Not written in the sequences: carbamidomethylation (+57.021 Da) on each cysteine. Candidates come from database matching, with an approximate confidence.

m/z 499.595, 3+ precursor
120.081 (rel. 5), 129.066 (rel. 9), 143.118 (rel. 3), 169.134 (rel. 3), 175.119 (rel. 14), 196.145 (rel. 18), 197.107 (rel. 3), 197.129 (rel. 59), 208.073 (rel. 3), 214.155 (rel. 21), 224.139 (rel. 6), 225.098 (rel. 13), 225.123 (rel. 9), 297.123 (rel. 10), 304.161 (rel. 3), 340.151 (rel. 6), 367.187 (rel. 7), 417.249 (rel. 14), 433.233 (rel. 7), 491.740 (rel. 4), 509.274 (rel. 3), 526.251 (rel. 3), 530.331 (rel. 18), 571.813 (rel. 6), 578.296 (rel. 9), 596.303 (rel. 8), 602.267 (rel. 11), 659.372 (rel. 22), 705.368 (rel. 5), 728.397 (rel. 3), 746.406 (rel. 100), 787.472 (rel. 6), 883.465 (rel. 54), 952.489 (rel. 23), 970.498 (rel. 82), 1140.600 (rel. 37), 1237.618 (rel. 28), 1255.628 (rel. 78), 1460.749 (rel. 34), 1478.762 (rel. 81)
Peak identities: y(1) at 175.12, y(2) at 304.16, y(3) at 417.25, y(4) at 530.33, y(5) at 659.37, y(6) at 746.41, y(7) at 883.47, y(8) at 970.50, y(10) at 1140.60, y(11) at 1255.63, y(6)-H2O at 728.40, y(7)-H2O²⁺ at 433.23, y(8)-H2O at 952.49, y(11)-H2O at 1237.62, b(2)-H2O at 224.14, b(2)-NH3 at 225.12, b(3)-NH3 at 340.15, b(5)-H2O at 509.27, b(6)-H2O at 596.30, b(7)-H2O²⁺ at 367.19, a(2) at 214.16, int SH at 225.10
Candidate peptides:
#1 QIDGISHSEILER [almost certain, 99%]
PTMs: none; Chemical formula: C63H105N19O23; Bonds covered: 10 of 12; Observed mass: 1495.763 Da; Residues the ladder does not order: Q1-I2, G4-I5

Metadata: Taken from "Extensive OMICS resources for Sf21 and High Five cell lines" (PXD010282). The study's record names Spodoptera frugiperda and Trichoplusia ni. The sample: strain: High Five; material: cells; extract: tryptic peptides, high pH reversed-phase prefractionated; method: MaxQuant Andromeda peak list, HCD FTMS. Digestion enzyme: trypsin. Fragment peaks have been charge-reduced to 1+ wherever their charge could be determined.